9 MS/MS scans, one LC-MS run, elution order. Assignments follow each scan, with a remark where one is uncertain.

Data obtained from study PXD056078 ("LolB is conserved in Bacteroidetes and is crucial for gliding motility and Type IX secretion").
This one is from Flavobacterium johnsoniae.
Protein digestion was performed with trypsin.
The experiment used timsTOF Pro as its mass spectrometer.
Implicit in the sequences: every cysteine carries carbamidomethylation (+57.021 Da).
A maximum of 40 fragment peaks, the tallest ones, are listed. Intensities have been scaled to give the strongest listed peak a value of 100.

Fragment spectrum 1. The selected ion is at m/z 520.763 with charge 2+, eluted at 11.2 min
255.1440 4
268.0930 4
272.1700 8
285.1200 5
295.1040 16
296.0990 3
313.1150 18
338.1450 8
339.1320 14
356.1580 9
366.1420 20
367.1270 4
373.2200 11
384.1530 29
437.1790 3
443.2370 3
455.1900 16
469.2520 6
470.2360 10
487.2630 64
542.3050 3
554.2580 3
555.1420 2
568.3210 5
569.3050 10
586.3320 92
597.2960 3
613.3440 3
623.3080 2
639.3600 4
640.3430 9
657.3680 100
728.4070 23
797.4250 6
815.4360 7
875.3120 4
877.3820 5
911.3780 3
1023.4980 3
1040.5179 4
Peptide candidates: none found

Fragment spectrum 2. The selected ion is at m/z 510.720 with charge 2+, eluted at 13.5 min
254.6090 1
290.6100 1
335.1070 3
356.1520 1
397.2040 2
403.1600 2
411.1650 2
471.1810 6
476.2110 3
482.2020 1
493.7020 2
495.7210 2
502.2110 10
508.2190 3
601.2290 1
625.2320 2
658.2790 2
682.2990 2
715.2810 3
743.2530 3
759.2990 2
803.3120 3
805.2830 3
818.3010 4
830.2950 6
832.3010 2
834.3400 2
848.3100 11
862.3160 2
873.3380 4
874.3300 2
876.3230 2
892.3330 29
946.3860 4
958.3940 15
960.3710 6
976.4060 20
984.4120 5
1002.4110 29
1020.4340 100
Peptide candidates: no peptide assigned

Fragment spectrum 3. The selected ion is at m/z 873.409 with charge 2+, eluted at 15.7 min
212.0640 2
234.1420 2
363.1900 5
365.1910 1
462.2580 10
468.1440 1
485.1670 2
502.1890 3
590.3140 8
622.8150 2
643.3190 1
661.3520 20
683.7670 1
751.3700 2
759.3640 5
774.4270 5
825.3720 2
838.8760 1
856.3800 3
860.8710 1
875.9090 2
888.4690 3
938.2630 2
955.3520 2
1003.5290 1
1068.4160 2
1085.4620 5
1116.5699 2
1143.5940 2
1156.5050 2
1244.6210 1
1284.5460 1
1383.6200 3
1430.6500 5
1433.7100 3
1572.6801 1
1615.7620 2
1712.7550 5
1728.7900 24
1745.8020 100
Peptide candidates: unidentified

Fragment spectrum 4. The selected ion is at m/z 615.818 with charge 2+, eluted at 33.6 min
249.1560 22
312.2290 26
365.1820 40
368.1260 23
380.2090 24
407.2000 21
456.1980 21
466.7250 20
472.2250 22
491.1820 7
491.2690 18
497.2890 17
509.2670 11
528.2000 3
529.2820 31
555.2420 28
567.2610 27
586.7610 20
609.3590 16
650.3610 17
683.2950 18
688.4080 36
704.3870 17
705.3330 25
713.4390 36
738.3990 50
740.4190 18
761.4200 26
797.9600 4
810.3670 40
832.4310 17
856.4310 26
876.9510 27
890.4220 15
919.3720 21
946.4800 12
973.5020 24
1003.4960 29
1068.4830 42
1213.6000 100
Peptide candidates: {"WADVIHFTNK": 0.25}
Fragment matches:
249.1560 22 ?
312.2290 26 ?
365.1820 40 ?
368.1260 23 ?
380.2090 24 y6(2+)
407.2000 21 ?
456.1980 21 ?
466.7250 20 ?
472.2250 22 b4
491.1820 7 ?
491.2690 18 y4-H2O
497.2890 17 ?
509.2670 11 y4
528.2000 3 ?
529.2820 31 ?
555.2420 28 ?
567.2610 27 ?
586.7610 20 ?
609.3590 16 ?
650.3610 17 ?
683.2950 18 ?
688.4080 36 ?
704.3870 17 ?
705.3330 25 ?
713.4390 36 ?
738.3990 50 ?
740.4190 18 ?
761.4200 26 ?
797.9600 4 ?
810.3670 40 ?
832.4310 17 ?
856.4310 26 ?
876.9510 27 ?
890.4220 15 ?
919.3720 21 ?
946.4800 12 ?
973.5020 24 y8
1003.4960 29 ?
1068.4830 42 ?
1213.6000 100 ?

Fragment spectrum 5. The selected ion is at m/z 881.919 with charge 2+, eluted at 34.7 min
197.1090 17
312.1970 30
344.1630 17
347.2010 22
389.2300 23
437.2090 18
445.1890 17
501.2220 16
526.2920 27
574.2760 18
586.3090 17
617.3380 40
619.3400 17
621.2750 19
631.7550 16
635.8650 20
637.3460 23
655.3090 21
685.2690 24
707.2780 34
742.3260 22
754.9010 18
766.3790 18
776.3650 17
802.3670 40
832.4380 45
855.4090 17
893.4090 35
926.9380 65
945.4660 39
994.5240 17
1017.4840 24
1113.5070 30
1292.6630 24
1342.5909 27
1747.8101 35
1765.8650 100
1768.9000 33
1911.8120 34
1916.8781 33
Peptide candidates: unassigned

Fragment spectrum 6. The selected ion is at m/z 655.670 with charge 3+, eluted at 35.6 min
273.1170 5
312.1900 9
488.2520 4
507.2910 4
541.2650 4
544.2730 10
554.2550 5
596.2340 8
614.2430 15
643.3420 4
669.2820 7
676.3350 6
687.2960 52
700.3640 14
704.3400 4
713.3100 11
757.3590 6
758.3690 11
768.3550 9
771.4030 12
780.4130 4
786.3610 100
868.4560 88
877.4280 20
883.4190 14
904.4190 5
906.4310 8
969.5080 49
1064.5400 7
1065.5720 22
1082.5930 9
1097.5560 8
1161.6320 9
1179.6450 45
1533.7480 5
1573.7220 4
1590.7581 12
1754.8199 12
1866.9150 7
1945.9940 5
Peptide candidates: unassigned

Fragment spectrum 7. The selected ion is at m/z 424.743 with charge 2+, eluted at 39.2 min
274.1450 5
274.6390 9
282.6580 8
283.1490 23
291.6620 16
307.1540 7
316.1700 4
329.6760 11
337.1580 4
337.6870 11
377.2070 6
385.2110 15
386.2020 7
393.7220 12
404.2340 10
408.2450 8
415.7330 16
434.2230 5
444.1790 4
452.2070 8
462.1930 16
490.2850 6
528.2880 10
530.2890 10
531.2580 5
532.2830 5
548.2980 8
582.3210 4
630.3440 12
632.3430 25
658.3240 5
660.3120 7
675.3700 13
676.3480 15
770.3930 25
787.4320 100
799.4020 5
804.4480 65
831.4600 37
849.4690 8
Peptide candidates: not identified

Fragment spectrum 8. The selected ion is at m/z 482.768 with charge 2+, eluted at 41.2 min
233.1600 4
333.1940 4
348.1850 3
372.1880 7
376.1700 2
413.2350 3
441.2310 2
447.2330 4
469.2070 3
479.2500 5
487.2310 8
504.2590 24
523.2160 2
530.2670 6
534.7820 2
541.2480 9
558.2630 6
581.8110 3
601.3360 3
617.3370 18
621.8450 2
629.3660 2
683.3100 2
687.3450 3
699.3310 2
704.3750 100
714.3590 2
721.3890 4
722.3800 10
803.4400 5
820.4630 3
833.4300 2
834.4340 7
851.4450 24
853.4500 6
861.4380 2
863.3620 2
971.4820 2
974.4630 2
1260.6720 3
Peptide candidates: {"LFSIGNWK": 0.98}
Mods: none
Fragment matches:
233.1600 4 ?
333.1940 4 y2
348.1850 3 ?
372.1880 7 int. SIGN
376.1700 2 ?
413.2350 3 ?
441.2310 2 ?
447.2330 4 y3
469.2070 3 ?
479.2500 5 ?
487.2310 8 y4-NH3
504.2590 24 y4
523.2160 2 ?
530.2670 6 ?
534.7820 2 ?
541.2480 9 ?
558.2630 6 ?
581.8110 3 ?
601.3360 3 ?
617.3370 18 y5
621.8450 2 ?
629.3660 2 ?
683.3100 2 ?
687.3450 3 y6-NH3
699.3310 2 ?
704.3750 100 y6
714.3590 2 ?
721.3890 4 ?
722.3800 10 ?
803.4400 5 ?
820.4630 3 ?
833.4300 2 y7-H2O
834.4340 7 ?
851.4450 24 y7
853.4500 6 ?
861.4380 2 ?
863.3620 2 ?
971.4820 2 ?
974.4630 2 ?
1260.6720 3 ?

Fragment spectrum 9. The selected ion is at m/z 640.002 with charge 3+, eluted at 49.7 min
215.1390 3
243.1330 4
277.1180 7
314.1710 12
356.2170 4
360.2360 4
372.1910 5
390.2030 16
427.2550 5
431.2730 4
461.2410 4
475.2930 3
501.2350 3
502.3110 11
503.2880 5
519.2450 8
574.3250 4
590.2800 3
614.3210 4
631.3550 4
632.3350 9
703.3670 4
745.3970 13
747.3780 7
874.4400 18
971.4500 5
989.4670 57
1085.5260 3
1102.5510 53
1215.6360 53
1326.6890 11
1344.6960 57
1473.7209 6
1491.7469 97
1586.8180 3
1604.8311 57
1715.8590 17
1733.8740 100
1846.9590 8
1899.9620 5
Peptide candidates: unassigned